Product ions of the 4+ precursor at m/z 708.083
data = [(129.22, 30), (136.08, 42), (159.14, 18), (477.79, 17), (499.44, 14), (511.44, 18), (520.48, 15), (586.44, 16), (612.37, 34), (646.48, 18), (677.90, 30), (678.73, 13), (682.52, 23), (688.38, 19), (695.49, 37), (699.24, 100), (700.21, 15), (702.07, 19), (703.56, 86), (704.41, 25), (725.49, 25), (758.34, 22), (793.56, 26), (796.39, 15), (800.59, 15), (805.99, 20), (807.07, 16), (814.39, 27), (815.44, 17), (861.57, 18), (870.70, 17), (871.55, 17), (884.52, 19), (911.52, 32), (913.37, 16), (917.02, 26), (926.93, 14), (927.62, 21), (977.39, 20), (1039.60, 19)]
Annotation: 136.08 (imm Y), 129.22 (y1-H2O), 814.39 (b8), 793.56 (y6), 805.99 (y13 2+), 977.39 (b9), 861.57 (y14-H2O 2+), 646.48 (y5), 815.44 (b8 13C), 870.70 (y14 2+), 586.44 (b5), 796.39 (b8-H2O), 926.93 (y15 2+)
Rank 1: HFDADGNGYIEGKELENFFQELEK (confidence 90%)
Calculated mass: 2828.2930 Da
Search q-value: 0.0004
Organism: Mus musculus
Measured neutral mass: 2828.303 Da
Residues the ladder does not order: H1-D5, G6-G8, G12-F18, Q20-K24

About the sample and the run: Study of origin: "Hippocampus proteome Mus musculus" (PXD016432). Material from Mus musculus was analysed. For digestion, trypsin was used. Data were collected with HCD fragmentation on Orbitrap Fusion ETD. Low-resolution MS/MS; allow 0.5 m/z on fragment masses.